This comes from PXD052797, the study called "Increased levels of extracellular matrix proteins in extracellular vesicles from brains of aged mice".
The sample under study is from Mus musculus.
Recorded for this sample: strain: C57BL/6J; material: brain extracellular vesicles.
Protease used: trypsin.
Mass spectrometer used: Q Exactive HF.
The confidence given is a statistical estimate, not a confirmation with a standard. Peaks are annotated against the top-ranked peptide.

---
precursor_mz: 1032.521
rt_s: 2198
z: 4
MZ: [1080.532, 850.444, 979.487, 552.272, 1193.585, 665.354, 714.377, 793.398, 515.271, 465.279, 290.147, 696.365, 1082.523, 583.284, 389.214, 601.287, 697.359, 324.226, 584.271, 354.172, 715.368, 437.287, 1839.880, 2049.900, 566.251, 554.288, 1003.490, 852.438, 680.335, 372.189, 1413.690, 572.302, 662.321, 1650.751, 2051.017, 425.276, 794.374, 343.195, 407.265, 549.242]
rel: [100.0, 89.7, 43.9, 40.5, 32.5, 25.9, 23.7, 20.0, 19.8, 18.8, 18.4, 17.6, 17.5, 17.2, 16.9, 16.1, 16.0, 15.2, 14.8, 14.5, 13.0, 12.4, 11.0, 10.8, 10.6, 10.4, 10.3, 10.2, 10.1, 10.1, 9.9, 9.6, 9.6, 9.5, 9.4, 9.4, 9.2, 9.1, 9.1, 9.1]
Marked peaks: 290.147 y2, 389.214 y3, 552.272 y4, 665.354 y5, 850.444 y7, 979.487 y8, 1080.532 y9, 1413.690 y12, 372.189 b4, 601.287 b6, 714.377 b7, 1839.880 b17, 354.172 b4-H2O, 583.284 b6-H2O, 584.271 b6-NH3, 696.365 b7-H2O, 697.359 b7-NH3, 324.226 IPI internal, 343.195 ITQ internal, 425.276 PILT internal
Call: NGSITQIPILTM[Oxidation]PNDDITHPIPDLTGYITEGQIYVDR
Estimated confidence: 90%
Formula: C182H288N46O61S
Intensity explained: 67%
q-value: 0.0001
Protein match: V-type proton ATPase subunit B, brain isoform (Atp6v1b2, P62814)
Position in protein: 345-381
Precursor neutral mass: 4126.055 Da
Residues the ladder does not order: N1-I4, T5-Q6, P8-I17, T18-T25, G26-I28, G31-Q32, D36-R37